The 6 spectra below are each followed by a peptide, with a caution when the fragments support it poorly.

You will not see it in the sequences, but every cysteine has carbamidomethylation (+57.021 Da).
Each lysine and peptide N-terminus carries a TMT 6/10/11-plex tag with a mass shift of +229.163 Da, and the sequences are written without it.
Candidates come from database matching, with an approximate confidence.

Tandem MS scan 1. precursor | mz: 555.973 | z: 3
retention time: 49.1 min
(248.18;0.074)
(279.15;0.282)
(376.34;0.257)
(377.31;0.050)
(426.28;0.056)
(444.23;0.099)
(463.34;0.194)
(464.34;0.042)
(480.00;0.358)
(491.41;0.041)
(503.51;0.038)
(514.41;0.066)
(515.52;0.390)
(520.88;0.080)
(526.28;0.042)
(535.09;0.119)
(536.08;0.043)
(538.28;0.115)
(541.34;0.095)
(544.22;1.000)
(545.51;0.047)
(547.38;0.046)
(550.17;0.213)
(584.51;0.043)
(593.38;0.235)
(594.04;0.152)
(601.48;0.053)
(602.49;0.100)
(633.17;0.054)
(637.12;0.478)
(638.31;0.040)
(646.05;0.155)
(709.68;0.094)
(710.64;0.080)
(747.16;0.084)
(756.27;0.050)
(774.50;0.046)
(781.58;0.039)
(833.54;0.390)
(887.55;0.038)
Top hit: ESNVDIAASSSK (0.99)
Intensity explained: 43%; Precursor neutral mass: 1664.897 Da; Stretches of unproven order: E1-D5
Peak labels:
376.34,y1
377.31,y1 isotope
444.23,b6++
463.34,y2
464.34,y2 isotope
480.00,b7++
515.52,b8++
593.38,b10-H2O++
602.49,b10++
637.12,y4
638.31,y4 isotope
646.05,b11++
756.27,b5-H2O
774.50,b5
887.55,b6

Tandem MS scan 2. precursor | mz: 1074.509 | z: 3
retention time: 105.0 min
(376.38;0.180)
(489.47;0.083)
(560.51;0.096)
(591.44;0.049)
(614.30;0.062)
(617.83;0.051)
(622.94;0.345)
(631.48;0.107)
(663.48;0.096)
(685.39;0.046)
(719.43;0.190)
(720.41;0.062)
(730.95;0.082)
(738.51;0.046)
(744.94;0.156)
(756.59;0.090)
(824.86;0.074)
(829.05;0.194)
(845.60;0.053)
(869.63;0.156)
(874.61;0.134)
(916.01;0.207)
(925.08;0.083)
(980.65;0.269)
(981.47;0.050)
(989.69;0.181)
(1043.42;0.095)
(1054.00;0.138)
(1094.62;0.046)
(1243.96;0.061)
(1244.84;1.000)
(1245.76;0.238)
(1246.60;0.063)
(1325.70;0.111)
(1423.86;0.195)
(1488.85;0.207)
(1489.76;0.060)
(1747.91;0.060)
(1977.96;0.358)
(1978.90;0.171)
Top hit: MTEQPMM[Oxidation]CAYCVTEPSAGSDVAAIK (0.50) or MTEQPM[Oxidation]MCAYCVTEPSAGSDVAAIK (0.45)
The site of the modification is ambiguous.
Precursor neutral mass: 3220.505 Da
Peak labels (best match):
376.38,y1
489.47,y2
560.51,y3
591.44,b3
622.94,y11++
631.48,y4
663.48,b9++
719.43,b4
720.41,b4 isotope
744.94,b10++
824.86,b11++
845.60,y6
874.61,b12++
916.01,b13-H2O++
925.08,b13++
980.65,b14-H2O++
989.69,y8
1094.62,b7
1244.84,y11
1245.76,y11 isotope
1325.70,b9
1423.86,b24++
1488.85,b10
1489.76,b10 isotope
1747.91,b12
1977.96,b14
1978.90,b14 isotope

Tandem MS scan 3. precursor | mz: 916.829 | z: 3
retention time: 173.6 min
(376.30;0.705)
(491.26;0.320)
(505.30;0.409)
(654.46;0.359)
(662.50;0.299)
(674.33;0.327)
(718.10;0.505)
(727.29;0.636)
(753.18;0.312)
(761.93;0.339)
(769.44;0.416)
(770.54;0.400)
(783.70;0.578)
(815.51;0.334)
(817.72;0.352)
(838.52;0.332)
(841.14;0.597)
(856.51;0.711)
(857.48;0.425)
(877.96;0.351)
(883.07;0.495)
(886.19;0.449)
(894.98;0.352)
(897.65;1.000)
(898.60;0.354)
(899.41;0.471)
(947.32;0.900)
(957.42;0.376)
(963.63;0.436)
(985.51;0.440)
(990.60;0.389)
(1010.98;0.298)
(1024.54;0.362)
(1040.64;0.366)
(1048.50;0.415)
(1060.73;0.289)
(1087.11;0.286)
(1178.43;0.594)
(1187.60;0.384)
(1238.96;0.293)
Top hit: QLESFYIQTLLDIVSDYDK (0.90)
Intensity explained: 47%; Precursor neutral mass: 2747.465 Da; Stretches of unproven order: Q1-Q8, T9-L10
Peak labels:
376.30,y1
491.26,y2
654.46,y3
718.10,b10-H2O++
727.29,b10++
769.44,y4
783.70,b11++
841.14,b12++
856.51,y5
857.48,y5 isotope
897.65,b13++
947.32,b14++
990.60,b15++
1048.50,b16++
1238.96,b8

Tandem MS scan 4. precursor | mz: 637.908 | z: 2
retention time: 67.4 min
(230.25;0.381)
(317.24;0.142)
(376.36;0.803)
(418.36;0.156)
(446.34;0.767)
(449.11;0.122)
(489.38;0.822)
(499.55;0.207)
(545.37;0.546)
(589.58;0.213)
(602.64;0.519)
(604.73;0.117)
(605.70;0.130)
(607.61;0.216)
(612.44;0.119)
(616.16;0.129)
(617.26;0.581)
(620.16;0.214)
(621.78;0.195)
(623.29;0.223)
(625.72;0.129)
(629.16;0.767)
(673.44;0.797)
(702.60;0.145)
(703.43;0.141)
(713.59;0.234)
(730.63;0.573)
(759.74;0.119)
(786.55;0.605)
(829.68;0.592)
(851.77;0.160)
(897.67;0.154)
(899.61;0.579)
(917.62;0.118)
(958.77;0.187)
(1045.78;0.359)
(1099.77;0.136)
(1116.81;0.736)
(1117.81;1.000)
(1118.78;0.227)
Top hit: SEVQILK (0.99)
Intensity explained: 56%; Precursor neutral mass: 1273.801 Da; Stretches of unproven order: none
Peak labels:
317.24,b1
376.36,y1
418.36,a2
446.34,b2
489.38,y2
545.37,b3
602.64,y3
629.16,prec-H2O++
673.44,b4
713.59,y4-NH3
730.63,y4
786.55,b5
829.68,y5
899.61,b6
958.77,y6

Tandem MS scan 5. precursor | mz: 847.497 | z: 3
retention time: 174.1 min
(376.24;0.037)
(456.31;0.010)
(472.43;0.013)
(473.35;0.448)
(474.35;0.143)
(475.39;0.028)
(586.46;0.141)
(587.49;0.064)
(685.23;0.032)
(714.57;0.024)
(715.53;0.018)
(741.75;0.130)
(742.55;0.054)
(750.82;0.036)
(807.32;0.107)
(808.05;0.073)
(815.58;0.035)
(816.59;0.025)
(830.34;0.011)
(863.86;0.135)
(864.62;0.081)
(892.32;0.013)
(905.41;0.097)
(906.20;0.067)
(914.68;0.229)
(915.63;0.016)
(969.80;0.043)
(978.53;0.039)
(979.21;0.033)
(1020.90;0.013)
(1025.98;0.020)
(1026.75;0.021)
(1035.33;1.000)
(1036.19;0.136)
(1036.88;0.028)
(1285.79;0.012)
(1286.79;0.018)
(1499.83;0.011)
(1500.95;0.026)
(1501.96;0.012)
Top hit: DWLADINDITILLTQIPK (0.99)
Intensity explained: 42%; Precursor neutral mass: 2539.469 Da; Stretches of unproven order: D1-I9, T10-I11
Peak labels:
376.24,y1
473.35,y2
474.35,y2 isotope
586.46,y3
587.49,y3 isotope
714.57,y4
741.75,b11-H2O++
750.82,b11++
807.32,b12++
815.58,y5
863.86,b13++
905.41,b14-H2O++ or y14-NH3++
978.53,b15++
1285.79,b9
1499.83,b11

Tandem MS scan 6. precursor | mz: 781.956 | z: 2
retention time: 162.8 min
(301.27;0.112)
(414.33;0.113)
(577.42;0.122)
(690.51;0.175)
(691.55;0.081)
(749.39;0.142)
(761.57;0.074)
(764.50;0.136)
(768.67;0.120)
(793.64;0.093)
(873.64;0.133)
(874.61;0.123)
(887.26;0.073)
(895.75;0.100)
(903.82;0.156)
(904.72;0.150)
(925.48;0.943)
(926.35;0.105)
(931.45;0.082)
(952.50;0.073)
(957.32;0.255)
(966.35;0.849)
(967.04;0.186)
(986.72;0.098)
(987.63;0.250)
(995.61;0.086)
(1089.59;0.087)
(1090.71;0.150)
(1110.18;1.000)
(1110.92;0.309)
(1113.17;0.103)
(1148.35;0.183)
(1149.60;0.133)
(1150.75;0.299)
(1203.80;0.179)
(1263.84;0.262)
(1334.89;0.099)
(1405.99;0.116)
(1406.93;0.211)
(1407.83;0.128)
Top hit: ALYLVNWIWR (0.90)
Intensity explained: 14%; Precursor neutral mass: 1561.897 Da; Stretches of unproven order: V5-N6, I8-R10
Peak labels:
301.27,b1
414.33,b2
577.42,b3
690.51,b4
691.55,b4 isotope
761.57,a5
873.64,y6
903.82,b6
986.72,y7
1089.59,b7

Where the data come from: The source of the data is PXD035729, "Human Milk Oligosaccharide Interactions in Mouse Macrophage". The sample was prepared from Mus musculus. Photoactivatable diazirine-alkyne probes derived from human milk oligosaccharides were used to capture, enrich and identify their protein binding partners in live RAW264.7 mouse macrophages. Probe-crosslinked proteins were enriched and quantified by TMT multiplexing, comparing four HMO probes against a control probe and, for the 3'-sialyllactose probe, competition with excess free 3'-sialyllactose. Experimental condition: strain: RAW 264.7; material: macrophage cells; extract: streptavidin enrichment of probe-crosslinked proteins. Digest: trypsin. The data were collected using CID fragmentation. Fragments were measured at unit resolution, so match them within 0.5 m/z.